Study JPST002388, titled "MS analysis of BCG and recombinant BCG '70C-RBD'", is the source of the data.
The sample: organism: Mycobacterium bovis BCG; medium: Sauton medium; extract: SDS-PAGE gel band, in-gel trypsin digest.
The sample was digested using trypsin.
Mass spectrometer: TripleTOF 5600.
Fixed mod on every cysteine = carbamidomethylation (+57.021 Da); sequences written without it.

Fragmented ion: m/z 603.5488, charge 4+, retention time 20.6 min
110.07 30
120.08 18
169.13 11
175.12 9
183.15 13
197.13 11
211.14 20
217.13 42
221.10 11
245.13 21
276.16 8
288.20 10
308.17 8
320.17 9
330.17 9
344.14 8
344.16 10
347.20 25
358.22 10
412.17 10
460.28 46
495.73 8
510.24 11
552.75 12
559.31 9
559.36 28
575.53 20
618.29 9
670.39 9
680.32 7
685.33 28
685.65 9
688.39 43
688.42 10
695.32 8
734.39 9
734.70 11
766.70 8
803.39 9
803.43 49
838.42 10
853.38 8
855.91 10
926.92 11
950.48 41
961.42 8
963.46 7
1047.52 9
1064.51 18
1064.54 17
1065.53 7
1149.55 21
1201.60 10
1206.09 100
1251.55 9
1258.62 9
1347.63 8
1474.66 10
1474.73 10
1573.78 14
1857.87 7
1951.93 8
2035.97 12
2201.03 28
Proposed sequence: LPFPVM(+15.99)HVDTGHNFDEVIATR - 99%
Modifications: oxidation on M6
Chemical formula: C108H163N29O32S
Calculated monoisotopic mass: 2410.1740 Da
Observed mass: 2410.166 Da
Peak identities:
110.07,imm(H)
120.08,imm(F)
169.13,int(PV-CO)
175.12,y1
183.15,a2
197.13,int(PV)
211.14,b2
217.13,int(PF-CO)
245.13,int(PF)
276.16,y2
330.17,y3-NH3
344.14,int(DEV)
344.16,int(PVM(+15.99))
347.20,y3
358.22,b3
460.28,y4
559.36,y5
618.29,b16^3
670.39,y6-H2O
680.32,y12^2
685.33,y18^3
688.39,y6
695.32,int(PVM(+15.99)HVD)
766.70,y20^3
803.43,y7
838.42,b7
853.38,b15-H2O^2
855.91,y15^2
926.92,b16^2
950.48,y8
1047.52,y9-NH3
1064.54,y9
1065.53,y9 M+1
1149.55,y20^2
1201.60,y10
1206.09,p^2
1258.62,y11
1347.63,b12
1474.66,y13
1573.78,y14
1857.87,y16
1951.93,b17
2035.97,y18-H2O
2201.03,y19